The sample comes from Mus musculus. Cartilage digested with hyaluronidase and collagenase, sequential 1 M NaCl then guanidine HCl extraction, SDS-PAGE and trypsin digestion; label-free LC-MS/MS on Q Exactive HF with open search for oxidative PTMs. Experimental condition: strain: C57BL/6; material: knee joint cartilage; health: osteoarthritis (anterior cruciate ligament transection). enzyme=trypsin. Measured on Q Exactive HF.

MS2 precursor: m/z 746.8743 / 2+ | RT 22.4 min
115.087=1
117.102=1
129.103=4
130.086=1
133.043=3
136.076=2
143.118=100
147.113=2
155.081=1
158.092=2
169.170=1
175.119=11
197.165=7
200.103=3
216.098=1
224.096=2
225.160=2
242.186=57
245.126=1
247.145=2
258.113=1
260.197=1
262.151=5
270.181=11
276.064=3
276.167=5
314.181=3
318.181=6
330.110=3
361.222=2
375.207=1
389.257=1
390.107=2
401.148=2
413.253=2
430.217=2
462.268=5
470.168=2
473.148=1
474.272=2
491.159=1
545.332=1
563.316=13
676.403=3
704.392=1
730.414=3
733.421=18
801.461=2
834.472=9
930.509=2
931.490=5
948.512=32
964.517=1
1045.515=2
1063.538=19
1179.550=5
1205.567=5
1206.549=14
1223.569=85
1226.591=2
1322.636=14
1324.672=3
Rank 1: [+57.0215]-IVC[+57.0215]DNTGITTVSR
P(correct): 80%
Observed mass: 1491.734 Da
Explained peaks: y1+ (175.12); y2+ (262.15); y3+ (361.22); y4+ (462.27); y5+ (563.32); y6+ (676.40); y7+ (733.42); y8+ (834.47); y9+ (948.51); y10+ (1063.54); y11+ (1223.57); y12+ (1322.64); b2+ (270.18); b3+ (430.22); y1-NH3+ (158.09); y2-NH3+ (245.13); y9-H2O+ (930.51); y9-NH3+ (931.49); y11-H2O+ (1205.57); y11-NH3+ (1206.55); a1+ (143.12); a2+ (242.19); int. NT (216.10); int. C[+57.0215]D (276.06); int. C[+57.0215]DN (390.11); int. C[+57.0215]DNT (491.16); C(cam) immonium (133.04)